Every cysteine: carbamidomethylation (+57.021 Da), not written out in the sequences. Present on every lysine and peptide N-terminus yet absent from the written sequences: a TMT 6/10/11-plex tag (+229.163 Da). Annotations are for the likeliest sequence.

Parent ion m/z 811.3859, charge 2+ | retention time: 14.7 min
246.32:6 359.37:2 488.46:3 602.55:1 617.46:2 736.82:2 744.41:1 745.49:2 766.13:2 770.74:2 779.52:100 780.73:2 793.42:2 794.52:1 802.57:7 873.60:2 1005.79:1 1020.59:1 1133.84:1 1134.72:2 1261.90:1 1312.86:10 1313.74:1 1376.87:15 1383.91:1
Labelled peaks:
* 1376.87 = b(9)
* 802.57 = precursor-H2O++
* 246.32 = y(2)
* 488.46 = b(2)
* 617.46 = b(3)
* 873.60 = b(5)
* 745.49 = b(4)
* 359.37 = b(1)
* 1020.59 = b(6)
Top candidate: EEEQQM[Oxidation]LQDAR (confidence 0.99)
Modified residues: oxidation on M6 | Mass error: -2.7 ppm | Bond coverage: 7 of 10 | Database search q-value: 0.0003 | Protein match: Protein phosphatase 1 regulatory subunit 12B (Ppp1r12b, Q8BG95) | Location: 190-200 | Precursor neutral mass: 1620.757 Da

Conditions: The material is from Mus musculus. The protease used was trypsin. Note that the data were acquired on Orbitrap Fusion with CID fragmentation. Fragment m/z values are accurate only to about 0.5.